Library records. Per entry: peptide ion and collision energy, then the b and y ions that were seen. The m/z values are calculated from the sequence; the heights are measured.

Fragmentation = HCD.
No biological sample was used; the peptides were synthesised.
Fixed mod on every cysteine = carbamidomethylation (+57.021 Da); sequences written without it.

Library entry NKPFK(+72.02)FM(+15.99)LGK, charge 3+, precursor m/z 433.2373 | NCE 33
147.1128 / 427 = y1
159.1128 / 24 = y3^2+
204.1343 / 999 = y2
243.1452 / 196 = b2
306.1647 / 54 = y5^2+
317.2183 / 901 = y3
340.1979 / 23 = b3
344.1949 / 123 = b5^2+
406.2227 / 37 = y6^2+
464.2537 / 461 = y4
487.2664 / 211 = b4
528.2833 / 189 = y8^2+
611.3221 / 768 = y5
687.3824 / 71 = b5
811.4382 / 171 = y6
958.5067 / 178 = y7
1055.5594 / 56 = y8

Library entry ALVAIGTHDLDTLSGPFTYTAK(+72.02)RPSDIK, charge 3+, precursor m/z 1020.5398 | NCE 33
147.1128 / 446 = y1
185.1284 / 774 = b2
260.1969 / 999 = y2
284.1969 / 885 = b3
355.2340 / 813 = b4
468.3181 / 91 = b5
544.3090 / 224 = y9^2+
559.3086 / 325 = y5
604.3195 / 96 = b12^2+
625.8406 / 71 = y10^2+
626.3872 / 36 = b7
676.3644 / 107 = y11^2+
715.4097 / 224 = y6
749.8986 / 24 = y12^2+
763.4461 / 62 = b8
781.4147 / 37 = b16^2+
798.4250 / 234 = y13^2+
826.9358 / 177 = y14^2+
870.4518 / 175 = y15^2+
878.4730 / 235 = b9
905.4727 / 34 = b18^2+
915.5258 / 289 = y7
926.9938 / 51 = y16^2+
977.5176 / 75 = y17^2+
986.5629 / 416 = y8
991.5571 / 131 = b10
1035.0311 / 67 = y18^2+
1037.5282 / 68 = b20^2+
1087.6106 / 769 = y9
1091.5731 / 50 = y19^2+
1106.5841 / 305 = b11
1149.0867 / 141 = y20^2+
1207.6317 / 192 = b12
1217.6161 / 157 = y21^2+
1250.6740 / 609 = y10
1268.1399 / 48 = y22^2+
1296.6506 / 307 = y23^2+
1320.7158 / 176 = b13
1351.7216 / 461 = y11
1353.1926 / 127 = y24^2+
1388.7112 / 114 = y25^2+
1400.7112 / 263 = b26^2+
1407.7478 / 170 = b14
1457.2533 / 47 = b27^2+
1464.7693 / 216 = b15
1498.7900 / 143 = y12
1595.8428 / 314 = y13
1652.8643 / 257 = y14
1739.8962 / 305 = y15
1852.9803 / 50 = y16
1954.0281 / 68 = y17

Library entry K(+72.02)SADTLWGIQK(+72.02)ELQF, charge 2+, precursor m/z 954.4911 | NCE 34
166.0863 / 548 = y1
288.1554 / 688 = b2
294.1448 / 999 = y2
359.1925 / 620 = b3
407.2289 / 312 = y3
437.7189 / 34 = b7^2+
466.2296 / 107 = b8^2+
474.2195 / 909 = b4
536.2715 / 212 = y4
575.2672 / 343 = b5
667.3611 / 73 = y10^2+
686.8590 / 321 = b11^2+
688.3512 / 647 = b6
736.3876 / 162 = y5
751.3803 / 46 = b12^2+
864.4462 / 148 = y6
874.4305 / 786 = b7
931.4520 / 941 = b8
1044.5360 / 607 = b9
1172.5946 / 506 = b10
1220.6310 / 126 = y9
1372.7107 / 144 = b11
1501.7533 / 87 = b12

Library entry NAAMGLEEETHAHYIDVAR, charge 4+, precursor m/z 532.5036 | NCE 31
186.0873 / 959 = b2
246.1561 / 87 = y2
257.1244 / 506 = b3
287.1714 / 29 = y5^2+
345.2245 / 388 = y3
388.1649 / 52 = b4
437.2325 / 92 = y7^2+
445.1864 / 36 = b5
460.2514 / 431 = y4
472.7511 / 23 = y8^2+
523.9146 / 27 = y13^3+
541.2805 / 248 = y9^2+
573.3355 / 251 = y5
580.6165 / 91 = y15^3+
591.8044 / 225 = y10^2+
624.2966 / 120 = y16^3+
647.9756 / 34 = y17^3+
656.3256 / 167 = y11^2+
720.8469 / 711 = y12^2+
736.3988 / 204 = y6
785.3682 / 999 = y13^2+
841.9103 / 213 = y14^2+
870.4210 / 634 = y15^2+
873.4577 / 275 = y7
935.9412 / 80 = y16^2+
941.4254 / 52 = b17^2+
944.4948 / 213 = y8
1081.5537 / 98 = y9
1182.6014 / 6 = y10
1311.6440 / 15 = y11

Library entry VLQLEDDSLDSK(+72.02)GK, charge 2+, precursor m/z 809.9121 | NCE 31
147.1128 / 261 = y1
204.1343 / 309 = y2
213.1598 / 679 = b2
341.2183 / 999 = b3
404.2504 / 293 = y3
454.3024 / 116 = b4
491.2824 / 546 = y4
518.7433 / 18 = y9^2+
583.2646 / 54 = y10^2+
583.3450 / 32 = b5
606.3093 / 470 = y5
698.3719 / 38 = b6
703.8359 / 45 = y12^2+
719.3934 / 165 = y6
760.3779 / 69 = y13^2+
806.4254 / 387 = y7
813.3989 / 48 = b7
900.4309 / 8 = b8
921.4524 / 301 = y8
1036.4794 / 260 = y9
1165.5219 / 54 = y10

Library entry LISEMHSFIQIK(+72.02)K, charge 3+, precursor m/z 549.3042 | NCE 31
147.1128 / 446 = y1
227.1754 / 35 = b2
314.2074 / 26 = b3
347.2289 / 72 = y2
424.7657 / 2 = y6^2+
460.3130 / 18 = y3
536.8111 / 29 = y8^2+
574.2905 / 9 = b5
588.3715 / 15 = y4
602.3314 / 2 = y9^2+
650.3419 / 999 = b11^2+
666.8527 / 5 = y10^2+
701.4556 / 8 = y5
710.3687 / 159 = y11^2+
766.9107 / 39 = y12^2+
848.5240 / 23 = y6
935.5560 / 45 = y7
945.4499 / 8 = b8
1058.5339 / 3 = b9
1072.6150 / 26 = y8
1186.5925 / 5 = b10
1203.6554 / 3 = y9

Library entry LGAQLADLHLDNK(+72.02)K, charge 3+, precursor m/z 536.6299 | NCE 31
147.1128 / 243 = y1
171.1128 / 999 = b2
231.1396 / 11 = y3^2+
242.1499 / 348 = b3
347.2289 / 185 = y2
370.2085 / 210 = b4
413.7245 / 250 = y6^2+
460.2534 / 19 = b9^2+
461.2718 / 151 = y3
470.2665 / 367 = y7^2+
483.2926 / 20 = b5
527.7800 / 244 = y8^2+
563.2986 / 420 = y9^2+
576.2988 / 316 = y4
619.8406 / 470 = y10^2+
669.3566 / 83 = b7
683.8699 / 158 = y11^2+
689.3828 / 477 = y5
719.3884 / 172 = y12^2+
731.3884 / 18 = b13^2+
747.8992 / 569 = y13^2+
826.4418 / 342 = y6
919.4996 / 34 = b9
939.5258 / 190 = y7
1054.5527 / 215 = y8
1125.5898 / 313 = y9
1238.6740 / 156 = y10

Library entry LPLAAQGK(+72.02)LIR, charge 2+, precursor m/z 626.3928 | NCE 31
175.1190 / 291 = y1
211.1441 / 999 = b2
288.2030 / 106 = y2
324.2282 / 206 = b3
393.7452 / 16 = y6^2+
395.2653 / 167 = b4
401.2871 / 70 = y3
426.2529 / 23 = b8^2+
429.2638 / 38 = y7^2+
464.7823 / 23 = y8^2+
466.3024 / 82 = b5
521.3244 / 37 = y9^2+
539.3370 / 4 = b10^2+
569.8508 / 964 = y10^2+
601.4032 / 29 = y4
651.3824 / 11 = b7
658.4246 / 380 = y5
786.4832 / 409 = y6
851.4985 / 17 = b8
857.5203 / 688 = y7
928.5574 / 979 = y8
964.5826 / 25 = b9
1041.6415 / 540 = y9
1138.6942 / 122 = y10

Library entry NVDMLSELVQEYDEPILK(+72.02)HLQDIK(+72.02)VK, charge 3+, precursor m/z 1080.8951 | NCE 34
147.1128 / 109 = y1
214.1186 / 754 = b2
246.1812 / 136 = y2
329.1456 / 999 = b3
446.2973 / 287 = y3
460.1860 / 213 = b4
559.3813 / 212 = y4
573.2701 / 100 = b5
674.4083 / 96 = y5
788.4771 / 116 = y12^2+
789.3447 / 67 = b7
802.4669 / 138 = y6
902.4288 / 52 = b8
915.5510 / 141 = y7
992.0435 / 96 = y15^2+
1052.6099 / 409 = y8
1170.1283 / 40 = y18^2+
1252.7260 / 218 = y9
1365.8101 / 167 = y10
1478.8940 / 59 = y11
1575.9469 / 236 = y12
1704.9895 / 49 = y13
1820.0164 / 65 = y14

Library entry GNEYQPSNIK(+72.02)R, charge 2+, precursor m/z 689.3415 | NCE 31
172.0717 / 72 = b2
175.1190 / 40 = y1
301.1143 / 74 = b3
375.2350 / 13 = y2
393.7271 / 10 = y6^2+
464.1776 / 15 = b4
488.3191 / 6 = y3
539.2880 / 2 = y8^2+
592.2361 / 8 = b5
602.3621 / 7 = y4
603.8093 / 2 = y9^2+
689.3940 / 999 = y5
786.4468 / 238 = y6
914.5054 / 46 = y7
1003.4479 / 1 = b9
1077.5687 / 23 = y8
1206.6113 / 3 = y9

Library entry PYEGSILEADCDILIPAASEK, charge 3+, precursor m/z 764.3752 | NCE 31
147.1128 / 47 = y1
182.0974 / 2 = y3^2+
261.1234 / 49 = b2
276.1554 / 27 = y2
301.6609 / 71 = y6^2+
358.2029 / 9 = y7^2+
363.1874 / 86 = y3
390.1660 / 83 = b3
434.2245 / 70 = y4
447.1874 / 48 = b4
505.2617 / 44 = y5
534.2195 / 100 = b5
602.3144 / 999 = y6
608.8157 / 1 = y11^2+
647.3035 / 148 = b6
666.3292 / 1 = y12^2+
715.3985 / 286 = y7
760.3876 / 134 = b7
828.4825 / 360 = y8
889.4302 / 104 = b8
922.9691 / 3 = y17^2+
941.5666 / 33 = y9
960.4673 / 30 = b9
1056.5935 / 75 = y10
1075.4943 / 65 = b10
1097.5328 / 4 = y20^2+
1216.6241 / 14 = y11
1235.5249 / 10 = b11
1331.6511 / 15 = y12
1350.5519 / 208 = b12
1402.6882 / 5 = y13
1463.6359 / 25 = b13
1576.7200 / 8 = b14
1689.8040 / 1 = b15

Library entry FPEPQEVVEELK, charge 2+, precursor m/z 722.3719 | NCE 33
147.1128 / 474 = y1
245.1284 / 382 = b2
260.1969 / 307 = y2
374.1711 / 280 = b3
389.2395 / 64 = y3
471.2238 / 182 = b4
518.2820 / 177 = y4
535.7900 / 570 = y9^2+
617.3505 / 218 = y5
648.8377 / 142 = y11^2+
716.4189 / 135 = y6
728.3250 / 38 = b6
827.3934 / 98 = b7
845.4615 / 164 = y7
926.4618 / 85 = b8
973.5201 / 75 = y8
1055.5044 / 48 = b9
1070.5729 / 999 = y9
1184.5470 / 40 = b10
1199.6154 / 174 = y10
1296.6682 / 43 = y11

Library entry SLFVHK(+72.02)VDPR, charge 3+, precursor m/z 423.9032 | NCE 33
175.1190 / 175 = y1
201.1234 / 51 = b2
272.1717 / 999 = y2
348.1918 / 5 = b3
387.1987 / 3 = y3
412.2247 / 8 = y6^2+
486.2671 / 8 = y4
584.3191 / 59 = b5
686.3832 / 31 = y5
823.4421 / 41 = y6
922.5105 / 4 = y7